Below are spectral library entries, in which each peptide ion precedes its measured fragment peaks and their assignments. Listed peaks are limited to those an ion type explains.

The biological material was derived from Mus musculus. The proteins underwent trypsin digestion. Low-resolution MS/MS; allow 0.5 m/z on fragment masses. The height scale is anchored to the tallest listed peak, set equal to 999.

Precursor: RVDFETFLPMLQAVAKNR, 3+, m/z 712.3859
mz 120.04 intens 999 (imm F); mz 129.10 intens 558 (a1); mz 175.21 intens 338 (y1); mz 488.31 intens 405 (y4); mz 504.75 intens 220 (b8²⁺); mz 518.27 intens 180 (b4); mz 564.18 intens 332 (y10²⁺); mz 587.26 intens 263 (y5);
mz 658.43 intens 582 (y6); mz 659.48 intens 216 (y6+i); mz 730.34 intens 190 (b6-H2O or b12-H2O²⁺); mz 748.33 intens 315 (b6); mz 786.48 intens 556 (y7); mz 787.55 intens 333 (y7+i); mz 867.48 intens 352 (a7); mz 895.46 intens 491 (b7);
mz 896.42 intens 256 (b7+i); mz 899.57 intens 475 (y8); mz 990.31 intens 172 (y17²⁺); mz 1008.55 intens 495 (b8); mz 1009.57 intens 378 (b8+i); mz 1127.68 intens 483 (y10); mz 1128.71 intens 219 (y10+i)
Match probability: 99%

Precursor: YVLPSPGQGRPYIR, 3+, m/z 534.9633
mz 136.09 intens 340 (imm Y); mz 157.07 intens 82 (y1-H2O); mz 175.12 intens 120 (y1); mz 235.16 intens 477 (a2); mz 263.13 intens 292 (b2); mz 329.19 intens 98 (b6²⁺); mz 522.47 intens 471 (y9²⁺); mz 548.47 intens 74 (y4);
mz 549.42 intens 33 (y4+i); mz 566.00 intens 293 (y10²⁺); mz 614.35 intens 999 (y11²⁺); mz 671.03 intens 705 (y12²⁺); mz 720.60 intens 78 (y13²⁺); mz 1043.58 intens 31 (y9)
Match probability: 99%

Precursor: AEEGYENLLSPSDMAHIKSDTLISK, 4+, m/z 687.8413
mz 110.09 intens 399 (imm H); mz 129.09 intens 888 (y1-H2O); mz 136.09 intens 570 (imm Y); mz 147.14 intens 301 (y1); mz 173.11 intens 712 (a2); mz 201.10 intens 650 (b2); mz 217.16 intens 253 (y2-NH3); mz 234.14 intens 465 (y2);
mz 548.32 intens 487 (y15³⁺); mz 561.29 intens 330 (y5); mz 672.50 intens 415 (y12²⁺); mz 694.50 intens 246 (b13-H2O²⁺); mz 763.46 intens 299 (y7); mz 773.51 intens 334 (y14²⁺); mz 793.39 intens 364 (b7); mz 822.25 intens 999 (y15²⁺);
mz 865.67 intens 898 (y16²⁺); mz 891.66 intens 370 (y8); mz 906.49 intens 362 (b8); mz 922.21 intens 283 (y17²⁺)
Match probability: 99%

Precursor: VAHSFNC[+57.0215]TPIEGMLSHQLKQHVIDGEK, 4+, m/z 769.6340
mz 110.06 intens 573 (imm H); mz 120.07 intens 961 (imm F); mz 129.08 intens 905 (y1-H2O); mz 147.10 intens 472 (y1); mz 258.19 intens 313 (y2-H2O); mz 308.24 intens 313 (b3); mz 333.18 intens 599 (y3); mz 448.24 intens 397 (y4);
mz 561.32 intens 465 (y5); mz 656.30 intens 409 (b6); mz 660.37 intens 290 (y6); mz 716.55 intens 435 (y12²⁺); mz 760.09 intens 605 (y13²⁺); mz 797.30 intens 309 (y7); mz 816.59 intens 462 (y14²⁺); mz 882.37 intens 415 (y15²⁺ or b16-H2O²⁺);
mz 899.40 intens 402 (b8-H2O); mz 910.67 intens 784 (y16²⁺); mz 917.48 intens 314 (b8); mz 975.20 intens 755 (y17²⁺); mz 1031.61 intens 326 (y18²⁺); mz 1080.42 intens 999 (y19²⁺)
Match probability: 99%

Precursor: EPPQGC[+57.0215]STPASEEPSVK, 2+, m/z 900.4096
mz 129.10 intens 228 (y1-H2O); mz 147.04 intens 171 (y1); mz 199.08 intens 194 (a2); mz 209.10 intens 394 (b2-H2O); mz 430.24 intens 999 (y4); mz 431.23 intens 139 (y4+i); mz 434.30 intens 207 (b4-H2O); mz 491.24 intens 417 (b5-H2O);
mz 559.30 intens 197 (y5); mz 738.39 intens 214 (b7-H2O); mz 775.46 intens 249 (y7); mz 836.19 intens 637 (y16²⁺); mz 943.55 intens 667 (y9); mz 944.48 intens 237 (y9+i); mz 1131.52 intens 141 (y11)
Match probability: 99%